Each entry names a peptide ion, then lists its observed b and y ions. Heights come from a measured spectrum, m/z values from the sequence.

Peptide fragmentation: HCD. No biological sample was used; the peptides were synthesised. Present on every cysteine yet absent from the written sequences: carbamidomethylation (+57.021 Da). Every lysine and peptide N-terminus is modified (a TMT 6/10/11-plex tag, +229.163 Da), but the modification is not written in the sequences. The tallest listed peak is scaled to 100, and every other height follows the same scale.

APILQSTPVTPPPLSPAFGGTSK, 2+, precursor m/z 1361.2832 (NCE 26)
301.2073 11 b(1)
624.4282 11 b(4)
678.3984 11 y(5)
752.4868 22 b(5)
839.5188 22 b(6)
940.5665 78 b(7)
993.5566 33 y(8)
1080.5887 11 y(9)
1136.6876 22 b(9)
1211.1832 22 y(22)²⁺
1237.7354 100 b(10)
1484.8311 78 y(13)
1781.9999 11 y(16)

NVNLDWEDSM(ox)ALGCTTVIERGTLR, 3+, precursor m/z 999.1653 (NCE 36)
175.1190 36 y(1)
288.2030 5 y(2)
301.6903 22 y(5)²⁺
344.2131 33 b(1)
389.2507 2 y(3)
443.2816 22 b(2)
446.2722 13 y(4)
472.2878 5 y(8)²⁺
522.8116 9 y(9)²⁺
557.3245 27 b(3)
573.3355 4 y(10)²⁺
602.3733 7 y(5)
670.4086 21 b(4)
681.8616 10 y(12)²⁺
731.4158 2 y(6)
738.4036 6 y(13)²⁺
773.9221 11 y(14)²⁺
785.4355 100 b(5)
844.4999 4 y(7)
890.9559 12 y(16)²⁺
948.4693 3 y(17)²⁺
971.5148 26 b(6)
1100.5574 16 b(7)
1106.0303 8 y(19)²⁺
1163.5437 3 y(20)²⁺
1215.5844 36 b(8)
1220.0858 3 y(21)²⁺
1277.1072 3 y(22)²⁺
1362.7158 6 y(12)
1411.1885 4 b(23)²⁺

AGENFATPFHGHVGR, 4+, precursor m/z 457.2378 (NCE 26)
120.0811 59 F immonium
175.1190 4 y(1)
232.1404 4 y(2)
263.1483 2 y(5)²⁺
301.2073 8 b(1)
302.8279 11 y(8)³⁺
331.2088 5 y(3)
331.6777 27 y(6)²⁺
336.5105 6 y(9)³⁺
358.2288 11 b(2)
405.2119 16 y(7)²⁺
453.7383 100 y(8)²⁺
468.2677 5 y(4)
487.2714 34 b(3)
504.2621 66 y(9)²⁺
509.2480 5 y(14)³⁺
525.2892 25 y(5)
539.7807 29 y(10)²⁺
601.3143 99 b(4)
613.3149 7 y(11)²⁺
662.3481 19 y(6)
748.3827 19 b(5)
809.4165 7 y(7)
819.4199 6 b(6)
906.4693 6 y(8)

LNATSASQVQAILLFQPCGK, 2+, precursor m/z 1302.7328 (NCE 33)
343.2543 8 b(1)
376.2757 6 y(1)
433.2972 9 y(2)
457.2972 6 b(2)
528.3343 8 b(3)
593.3278 2 y(3)
629.3820 11 b(4)
690.3806 100 y(4)
716.4140 12 b(5)
787.4511 14 b(6)
818.4392 22 y(5)
874.4832 10 b(7)
965.5076 29 y(6)
1002.5417 18 b(8)
1078.5917 17 y(7)
1101.6101 20 b(9)
1191.6758 22 y(8)
1229.6687 14 b(10)
1300.7058 19 b(11)
1304.7598 9 y(9)
1375.7969 9 y(10)
1413.7899 22 b(12)
1503.8555 9 y(11)
1526.8740 15 b(13)
1602.9240 4 y(12)
1639.9580 8 b(14)
1787.0265 4 b(15)
1818.0145 2 y(14)
1915.0851 3 b(16)

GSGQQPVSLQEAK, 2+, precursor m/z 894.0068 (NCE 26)
287.1917 7 b(1)
374.2237 10 b(2)
376.2757 34 y(1)
431.2452 7 b(3)
447.3128 44 y(2)
559.3038 25 b(4)
576.3555 19 y(3)
614.8586 2 y(9)²⁺
687.3623 100 b(5)
704.4140 23 y(4)
784.4151 3 b(6)
817.4981 13 y(5)
883.4835 30 b(7)
904.5301 34 y(6)
970.5155 14 b(8)
1003.5985 3 y(7)
1083.5996 15 b(9)
1100.6512 82 y(8)
1211.6582 13 b(10)
1228.7098 10 y(9)
1340.7008 20 b(11)
1356.7684 3 y(10)
1411.7379 12 b(12)
1500.8219 3 y(12)

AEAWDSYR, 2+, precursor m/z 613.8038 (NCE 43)
175.1190 82 y(1)
301.2073 28 b(1)
338.1823 12 y(2)
425.2143 100 y(3)
430.2499 56 b(2)
501.2870 52 b(3)
540.2413 6 y(4)
687.3663 11 b(4)
726.3206 3 y(5)
797.3577 12 y(6)
802.3933 40 b(5)
889.4253 7 b(6)
926.4003 4 y(7)

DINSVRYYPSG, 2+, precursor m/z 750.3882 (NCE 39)
163.0713 6 y(2)
260.1241 62 y(3)
345.1971 100 b(1)
423.1874 12 y(4)
457.7665 44 b(6)²⁺
458.2812 36 b(2)
539.2982 8 b(7)²⁺
572.3242 23 b(3)
620.8298 10 b(8)²⁺
659.3562 53 b(4)
742.3519 9 y(6)
758.4246 19 b(5)
841.4203 7 y(7)
928.4523 7 y(8)
1042.4952 17 y(9)
1155.5793 50 y(10)

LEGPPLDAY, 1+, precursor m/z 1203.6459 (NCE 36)
182.0812 2 y(1)
253.1183 2 y(2)
343.2543 58 b(1)
472.2969 100 b(2)
529.3184 76 b(3)
578.2820 10 y(5)
626.3711 32 b(4)
675.3348 37 y(6)
723.4238 4 b(5)
836.5079 8 b(6)
951.5349 45 b(7)
1022.5720 4 b(8)

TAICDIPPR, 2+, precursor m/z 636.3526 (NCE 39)
175.1190 17 y(1)
272.1717 7 y(2)
331.2179 13 b(1)
369.2245 34 y(3)
402.2550 19 b(2)
482.3085 100 y(4)
515.3391 15 b(3)
597.3355 2 y(5)
675.3697 5 b(4)
757.3661 3 y(6)
790.3967 90 b(5)
870.4502 3 y(7)
903.4807 13 b(6)
941.4873 5 y(8)

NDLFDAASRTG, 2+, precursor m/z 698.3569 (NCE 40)
177.0870 11 y(2)
333.1881 6 y(3)
344.2131 19 b(1)
420.2201 6 y(4)
459.2401 83 b(2)
491.2572 6 y(5)
562.2944 100 y(6)
572.3242 40 b(3)
610.3171 3 b(9)²⁺
677.3213 10 y(7)
719.3926 13 b(4)
824.3897 8 y(8)
834.4195 67 b(5)
905.4566 21 b(6)
937.4738 27 y(9)
976.4937 9 b(7)
1052.5007 6 y(10)
1063.5258 3 b(8)

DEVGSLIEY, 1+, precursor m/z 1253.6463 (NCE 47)
182.0812 1 y(1)
345.1971 100 b(1)
474.2397 82 b(2)
573.3082 21 b(3)
630.3297 31 b(4)
717.3616 10 b(5)